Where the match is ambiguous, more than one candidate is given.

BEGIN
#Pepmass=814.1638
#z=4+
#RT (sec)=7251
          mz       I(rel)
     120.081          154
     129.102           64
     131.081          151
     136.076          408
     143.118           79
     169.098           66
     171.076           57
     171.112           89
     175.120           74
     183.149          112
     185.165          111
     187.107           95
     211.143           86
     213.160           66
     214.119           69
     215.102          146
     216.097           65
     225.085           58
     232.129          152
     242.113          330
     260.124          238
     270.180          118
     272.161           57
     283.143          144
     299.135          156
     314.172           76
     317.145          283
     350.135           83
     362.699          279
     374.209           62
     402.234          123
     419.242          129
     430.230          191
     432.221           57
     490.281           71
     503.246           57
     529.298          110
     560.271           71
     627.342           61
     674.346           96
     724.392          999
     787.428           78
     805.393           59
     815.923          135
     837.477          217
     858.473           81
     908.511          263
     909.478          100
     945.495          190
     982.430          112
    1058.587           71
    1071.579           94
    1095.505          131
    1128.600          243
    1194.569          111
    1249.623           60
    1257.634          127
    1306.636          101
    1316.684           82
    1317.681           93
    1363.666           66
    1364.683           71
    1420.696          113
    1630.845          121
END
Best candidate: [Carbamidomethyl]-TTGIVLDSGDGVTHNVPIYEGYALPHAIMR
Match probability: 0.75
Other contenders: something unlisted, probability 0.25
Precursor neutral mass: 3252.626 Da
Assigned peaks: 131.081 is a1 | 136.076 is Imm-Y | 143.118 is int GI-CO | 171.112 is int GI | 175.120 is y1 | 183.149 is int PI-CO | 185.165 is int IV-CO | 211.143 is int PI | 213.160 is int IV | 214.119 is int NV | 232.129 is a2 | 242.113 is b2-H2O | 260.124 is b2 | 270.180 is int GIV | 272.161 is int TGI | 299.135 is b3-H2O | 314.172 is y5(2+) | 317.145 is b3 | 350.135 is int YEG | 362.699 is y6(2+) | 374.209 is int PIY | 402.234 is a4 | 419.242 is y3 | 430.230 is b4 | 490.281 is y4 | 503.246 is int PIYE | 529.298 is b5 | 560.271 is int PIYEG | 627.342 is y5 | 724.392 is y6 | 815.923 is y14(2+) | 837.477 is y7 | 908.511 is y8 | 1071.579 is y9 | 1128.600 is y10 | 1257.634 is y11 | 1306.636 is y24(2+) | 1420.696 is y12 | 1630.845 is y14

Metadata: This sample is of Mus musculus origin. The sample: genotype: wild type; material: bladder; extract: integral membrane fraction (carbonate-extracted); time: adult. Protease: trypsin.